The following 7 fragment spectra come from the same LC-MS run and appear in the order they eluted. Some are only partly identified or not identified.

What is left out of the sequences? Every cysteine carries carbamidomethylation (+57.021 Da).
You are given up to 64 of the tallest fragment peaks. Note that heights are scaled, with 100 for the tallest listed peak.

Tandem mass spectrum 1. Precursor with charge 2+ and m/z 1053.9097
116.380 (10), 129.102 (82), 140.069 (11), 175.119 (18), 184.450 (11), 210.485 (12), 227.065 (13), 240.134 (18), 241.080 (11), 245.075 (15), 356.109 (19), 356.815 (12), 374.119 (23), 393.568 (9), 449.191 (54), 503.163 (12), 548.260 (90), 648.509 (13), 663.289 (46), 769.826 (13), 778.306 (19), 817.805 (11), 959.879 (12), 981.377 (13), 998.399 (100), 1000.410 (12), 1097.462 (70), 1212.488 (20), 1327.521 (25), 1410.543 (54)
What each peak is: [(175.119, "y1"), (449.191, "y4"), (548.260, "y5"), (663.289, "y6"), (998.399, "y9"), (1097.462, "y10"), (1212.488, "y11"), (245.075, "b2"), (374.119, "b3"), (503.163, "b4"), (778.306, "b6"), (1327.521, "b11"), (981.377, "y9-NH3"), (227.065, "b2-H2O"), (356.109, "b3-H2O")]
Best match: EDEEKM[Oxidation]DDVGYDDVGGCR with an M+2 precursor (prob. 99%)
Calculated monoisotopic mass: 2103.7997 Da
Intensity explained: 65%
Protein match: Cell division cycle protein 48 (hCdc48, B5Y3R0)
Order not fixed by the main ion series: E1-D2, K5-M6, G10-Y11, G15-C17

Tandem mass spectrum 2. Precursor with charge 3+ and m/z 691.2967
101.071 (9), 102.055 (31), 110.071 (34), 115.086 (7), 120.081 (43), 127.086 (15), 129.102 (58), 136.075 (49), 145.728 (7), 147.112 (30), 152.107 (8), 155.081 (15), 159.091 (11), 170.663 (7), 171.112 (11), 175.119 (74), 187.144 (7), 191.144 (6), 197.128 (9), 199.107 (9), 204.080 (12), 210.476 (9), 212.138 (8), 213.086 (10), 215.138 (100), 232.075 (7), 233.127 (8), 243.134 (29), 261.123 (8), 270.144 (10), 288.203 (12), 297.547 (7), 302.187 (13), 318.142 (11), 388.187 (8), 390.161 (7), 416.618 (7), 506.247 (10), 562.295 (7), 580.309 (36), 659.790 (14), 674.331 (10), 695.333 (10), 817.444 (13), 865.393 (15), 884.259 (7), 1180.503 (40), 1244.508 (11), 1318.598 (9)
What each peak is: [(175.119, "y1"), (288.203, "y2"), (580.309, "y4"), (695.333, "y5"), (1244.508, "y10"), (243.134, "b2"), (562.295, "y4-H2O"), (215.138, "a2"), (127.086, "internal GP-CO"), (155.081, "internal GP"), (233.127, "internal PY-CO"), (261.123, "internal PY"), (318.142, "internal GPY"), (102.055, "imm. E"), (110.071, "imm. H"), (136.075, "imm. Y")]
Best match: LEGPYEHGEESM[Oxidation]DEYLR with an M+2 precursor (prob. 80%)

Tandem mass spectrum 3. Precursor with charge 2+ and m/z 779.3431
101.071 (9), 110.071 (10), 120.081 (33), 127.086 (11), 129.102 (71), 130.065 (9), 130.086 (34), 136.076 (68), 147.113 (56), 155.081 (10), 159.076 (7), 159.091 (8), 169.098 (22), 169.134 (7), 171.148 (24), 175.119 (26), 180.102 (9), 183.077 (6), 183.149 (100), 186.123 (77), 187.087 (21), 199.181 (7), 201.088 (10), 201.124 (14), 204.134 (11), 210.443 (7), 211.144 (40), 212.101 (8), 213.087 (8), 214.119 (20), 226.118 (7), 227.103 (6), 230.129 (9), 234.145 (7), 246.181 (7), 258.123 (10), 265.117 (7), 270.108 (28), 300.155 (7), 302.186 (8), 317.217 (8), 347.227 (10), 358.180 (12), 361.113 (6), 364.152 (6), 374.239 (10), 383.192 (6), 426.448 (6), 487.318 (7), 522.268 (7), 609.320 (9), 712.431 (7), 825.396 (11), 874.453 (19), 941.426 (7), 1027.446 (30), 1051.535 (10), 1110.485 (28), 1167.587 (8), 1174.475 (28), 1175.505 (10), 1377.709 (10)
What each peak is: [(147.113, "y1"), (347.227, "y3"), (609.320, "y5"), (825.396, "y7"), (1027.446, "y9"), (1174.475, "y10"), (270.108, "b3"), (383.192, "b4"), (129.102, "y1-H2O"), (130.086, "y1-NH3"), (1110.485, "y10-CH4SO"), (358.180, "internal PIM[Oxidation]"), (364.152, "internal SEF"), (120.081, "imm. F")]
Best match: GDPIM[Oxidation]SDSEFDSLK with an M+1 precursor (prob. 99%)
Calculated monoisotopic mass: 1555.6712 Da
Intensity explained: 33%
Protein match: Uncharacterized protein (PTTT1_LOCUS765, A0A8J9WZ54)
Order not fixed by the main ion series: G1-P3, S6-D7, S8-E9, F10-D11, S12-L13

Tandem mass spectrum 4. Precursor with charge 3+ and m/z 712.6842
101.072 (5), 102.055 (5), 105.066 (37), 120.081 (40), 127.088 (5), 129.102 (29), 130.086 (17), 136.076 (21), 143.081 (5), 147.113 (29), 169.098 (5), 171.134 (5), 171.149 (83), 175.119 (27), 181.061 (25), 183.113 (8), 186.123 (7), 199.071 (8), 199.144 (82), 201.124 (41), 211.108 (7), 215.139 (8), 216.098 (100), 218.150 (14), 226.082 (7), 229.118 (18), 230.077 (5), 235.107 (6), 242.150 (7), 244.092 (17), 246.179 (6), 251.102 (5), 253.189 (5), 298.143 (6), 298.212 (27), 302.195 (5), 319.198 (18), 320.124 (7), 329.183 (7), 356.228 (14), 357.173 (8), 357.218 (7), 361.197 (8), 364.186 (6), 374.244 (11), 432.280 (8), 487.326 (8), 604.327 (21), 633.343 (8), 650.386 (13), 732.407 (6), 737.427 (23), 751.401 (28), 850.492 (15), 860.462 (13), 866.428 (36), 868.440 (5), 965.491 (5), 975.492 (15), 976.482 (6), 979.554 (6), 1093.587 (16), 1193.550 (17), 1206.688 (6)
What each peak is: [(147.113, "y1"), (218.150, "y2"), (319.198, "y3"), (432.280, "y4"), (604.327, "y6"), (751.401, "y7"), (866.428, "y8"), (965.491, "y9"), (199.144, "b2"), (298.212, "b3"), (129.102, "y1-H2O"), (130.086, "y1-NH3"), (201.124, "y2-NH3"), (171.149, "a2"), (211.108, "internal VE-H2O"), (215.139, "internal LT"), (216.098, "internal EN-CO"), (226.082, "internal EN-H2O"), (229.118, "internal VE"), (230.077, "internal ND"), (244.092, "internal EN"), (320.124, "internal DFG"), (101.072, "imm. Q"), (102.055, "imm. E"), (120.081, "imm. F")]
Best match: VVVVENDDQGNVDFGDLTAK with an M+2 precursor (prob. 95%)
Calculated monoisotopic mass: 2133.0226 Da
Intensity explained: 61%
Protein match: Glycine cleavage system P protein (GDCP, B7G5Z8)
Order not fixed by the main ion series: V4-N11, G15-D16

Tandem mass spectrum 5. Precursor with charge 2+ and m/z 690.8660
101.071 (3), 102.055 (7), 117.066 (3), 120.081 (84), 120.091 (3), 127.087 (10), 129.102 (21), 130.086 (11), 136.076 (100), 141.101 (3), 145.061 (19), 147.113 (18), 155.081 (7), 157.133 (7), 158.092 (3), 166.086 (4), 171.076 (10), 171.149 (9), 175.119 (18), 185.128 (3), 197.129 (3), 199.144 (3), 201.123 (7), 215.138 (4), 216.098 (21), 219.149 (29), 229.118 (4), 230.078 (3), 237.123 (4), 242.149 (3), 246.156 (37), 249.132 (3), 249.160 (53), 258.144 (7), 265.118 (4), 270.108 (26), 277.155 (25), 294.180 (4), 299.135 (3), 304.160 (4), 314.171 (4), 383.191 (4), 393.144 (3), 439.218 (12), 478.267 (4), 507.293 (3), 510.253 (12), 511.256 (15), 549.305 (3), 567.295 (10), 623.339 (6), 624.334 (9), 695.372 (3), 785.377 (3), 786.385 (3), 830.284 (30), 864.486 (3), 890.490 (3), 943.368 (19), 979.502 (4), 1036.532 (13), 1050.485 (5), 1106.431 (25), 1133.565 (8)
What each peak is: [(147.113, "y1"), (439.218, "y3"), (510.253, "y4"), (623.339, "y5"), (864.486, "y7"), (979.502, "y8"), (1036.532, "y9"), (1133.565, "y10"), (567.295, "y10^2+"), (129.102, "y1-H2O"), (130.086, "y1-NH3"), (258.144, "y2-H2O"), (219.149, "a2"), (270.108, "internal PGD"), (383.191, "internal PGDL"), (624.334, "internal PGDLQL"), (101.071, "imm. Q"), (102.055, "imm. E"), (120.081, "imm. F"), (136.076, "imm. Y"), (511.256, "y4 M+1")]
Best match: FVPGDLQLAYEK with an M+1 precursor (prob. 99%)
Calculated monoisotopic mass: 1378.7133 Da
Intensity explained: 51%
Protein match: NADP-dependent oxidoreductase domain-containing protein (PTTT1_LOCUS48440, A0A8J9SI67)
Order not fixed by the main ion series: F1-V2, L6-Q7, Y10-E11

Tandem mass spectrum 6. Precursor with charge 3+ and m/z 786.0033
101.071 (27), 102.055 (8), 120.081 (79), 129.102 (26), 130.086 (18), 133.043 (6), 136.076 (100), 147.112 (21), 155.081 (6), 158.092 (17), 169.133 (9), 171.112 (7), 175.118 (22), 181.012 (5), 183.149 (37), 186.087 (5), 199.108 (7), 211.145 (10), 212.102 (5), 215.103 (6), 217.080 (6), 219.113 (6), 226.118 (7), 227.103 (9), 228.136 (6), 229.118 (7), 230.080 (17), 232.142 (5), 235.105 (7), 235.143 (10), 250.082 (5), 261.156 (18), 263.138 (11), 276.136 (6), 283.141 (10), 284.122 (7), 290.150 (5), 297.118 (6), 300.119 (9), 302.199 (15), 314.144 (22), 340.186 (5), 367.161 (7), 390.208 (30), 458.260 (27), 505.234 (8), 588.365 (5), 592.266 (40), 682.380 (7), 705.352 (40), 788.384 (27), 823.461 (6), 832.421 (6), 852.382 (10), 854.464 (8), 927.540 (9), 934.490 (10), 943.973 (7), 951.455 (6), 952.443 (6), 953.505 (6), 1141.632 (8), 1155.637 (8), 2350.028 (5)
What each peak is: [(175.118, "y1"), (232.142, "y2"), (390.208, "y4"), (505.234, "y5"), (592.266, "y6"), (705.352, "y7"), (852.382, "y8"), (186.087, "b2"), (314.144, "b3"), (788.384, "y8-CH4SO"), (951.455, "y9-CH4SO"), (297.118, "b3-NH3"), (158.092, "a2"), (171.112, "internal GL"), (217.080, "internal DT"), (229.118, "internal LD"), (101.071, "imm. Q"), (102.055, "imm. E"), (120.081, "imm. F"), (133.043, "imm. C(cam)"), (136.076, "imm. Y")]
Best match: NAQFCSAEGLDFYM[Oxidation]LSDTGGR with an M+1 precursor (prob. 90%)
Calculated monoisotopic mass: 2353.9943 Da
Intensity explained: 53%
Protein match: thioredoxin-dependent peroxiredoxin (PTTT1_LOCUS13600, A0A8J9SIE3)
Order not fixed by the main ion series: N1-A2, F4-Y13, T18-G19

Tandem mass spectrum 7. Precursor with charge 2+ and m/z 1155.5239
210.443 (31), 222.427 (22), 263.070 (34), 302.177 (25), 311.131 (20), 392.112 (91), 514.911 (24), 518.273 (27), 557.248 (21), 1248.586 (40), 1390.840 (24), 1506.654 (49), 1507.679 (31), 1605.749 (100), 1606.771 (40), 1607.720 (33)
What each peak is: [(518.273, "y6"), (1248.586, "y12"), (1605.749, "y15"), (263.070, "b2"), (392.112, "b3")]
Best match: M[Oxidation]DEAQLVEEGYYSIFGSAGAR with an M+1 precursor (prob. 90%)
Calculated monoisotopic mass: 2308.0318 Da
Intensity explained: 48%
Protein match: Aconitate hydratase B (PHATRDRAFT_26290, B7FUR4)
Order not fixed by the main ion series: M1-D2, A4-L6, V7-E9, G10-F15, G16-R21

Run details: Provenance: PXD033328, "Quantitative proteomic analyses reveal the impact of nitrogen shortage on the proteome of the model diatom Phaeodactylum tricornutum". The sample comes from Phaeodactylum tricornutum. 20 µg protein stacked in NuPAGE gel, in-gel trypsin digestion, tip-based strong cation exchange into 4 fractions, C18 desalting; nanoLC (Reprosil C18, 140 min gradient) on Q Exactive HF, data-dependent MS/MS. Conditions of this sample: strain: Pt1 CCMP2561; material: cells; time: 7 days. For digestion, trypsin was used. Mass spectrometer Q Exactive HF, fragmentation HCD.